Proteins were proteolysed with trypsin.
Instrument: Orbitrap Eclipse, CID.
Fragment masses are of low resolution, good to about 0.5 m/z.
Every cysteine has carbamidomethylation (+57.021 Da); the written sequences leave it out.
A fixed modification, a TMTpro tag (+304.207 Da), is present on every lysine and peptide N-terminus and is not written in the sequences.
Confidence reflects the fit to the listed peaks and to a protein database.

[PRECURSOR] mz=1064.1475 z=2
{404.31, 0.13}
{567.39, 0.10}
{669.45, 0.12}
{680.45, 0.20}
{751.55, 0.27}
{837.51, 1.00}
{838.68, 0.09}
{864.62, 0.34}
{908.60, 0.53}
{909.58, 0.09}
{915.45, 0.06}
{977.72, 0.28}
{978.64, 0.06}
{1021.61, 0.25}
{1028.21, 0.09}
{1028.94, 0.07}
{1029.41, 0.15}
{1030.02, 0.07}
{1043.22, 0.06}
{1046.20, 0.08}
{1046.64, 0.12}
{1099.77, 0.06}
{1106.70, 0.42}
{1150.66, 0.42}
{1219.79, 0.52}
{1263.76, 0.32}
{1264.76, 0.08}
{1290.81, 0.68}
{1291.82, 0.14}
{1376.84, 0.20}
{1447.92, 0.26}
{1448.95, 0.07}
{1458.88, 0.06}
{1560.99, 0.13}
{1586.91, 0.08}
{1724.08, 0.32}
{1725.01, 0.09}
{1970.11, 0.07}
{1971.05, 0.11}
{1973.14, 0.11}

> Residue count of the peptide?
It has 18 residues.

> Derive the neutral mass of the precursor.
Subtract 1.00728 from the m/z and multiply the result by 2: 2126.280 Da.

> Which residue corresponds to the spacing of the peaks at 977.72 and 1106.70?
A difference of 128.98 is observed; it matches glutamate (E), residue mass 129.04.

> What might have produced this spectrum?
{"VYLALLELAPAPLGAVGR": "near certain"}

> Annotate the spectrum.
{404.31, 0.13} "b1"
{567.39, 0.10} "b2"
{669.45, 0.12} "y7"
{680.45, 0.20} "b3"
{751.55, 0.27} "b4"
{837.51, 1.00} "y9"
{838.68, 0.09} "y9 M+1"
{864.62, 0.34} "b5"
{908.60, 0.53} "y10"
{909.58, 0.09} "y10 M+1"
{915.45, 0.06} "unassigned"
{977.72, 0.28} "b6"
{978.64, 0.06} "b6 M+1"
{1021.61, 0.25} "y11"
{1028.21, 0.09} "unassigned"
{1028.94, 0.07} "unassigned"
{1029.41, 0.15} "unassigned"
{1030.02, 0.07} "unassigned"
{1043.22, 0.06} "unassigned"
{1046.20, 0.08} "unassigned"
{1046.64, 0.12} "unassigned"
{1099.77, 0.06} "unassigned"
{1106.70, 0.42} "b7"
{1150.66, 0.42} "y12"
{1219.79, 0.52} "b8"
{1263.76, 0.32} "y13"
{1264.76, 0.08} "y13 M+1"
{1290.81, 0.68} "b9"
{1291.82, 0.14} "b9 M+1"
{1376.84, 0.20} "y14"
{1447.92, 0.26} "y15"
{1448.95, 0.07} "y15 M+1"
{1458.88, 0.06} "b11"
{1560.99, 0.13} "y16"
{1586.91, 0.08} "unassigned"
{1724.08, 0.32} "y17"
{1725.01, 0.09} "y17 M+1"
{1970.11, 0.07} "unassigned"
{1971.05, 0.11} "unassigned"
{1973.14, 0.11} "unassigned"

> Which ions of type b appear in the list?
b1, b2, b3, b4, b5, b6, b7, b8, b9 and b11.

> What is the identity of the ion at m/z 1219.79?
What appears at m/z 1219.79 is b8, namely the first 8 residues (VYLALLEL), charge 1+.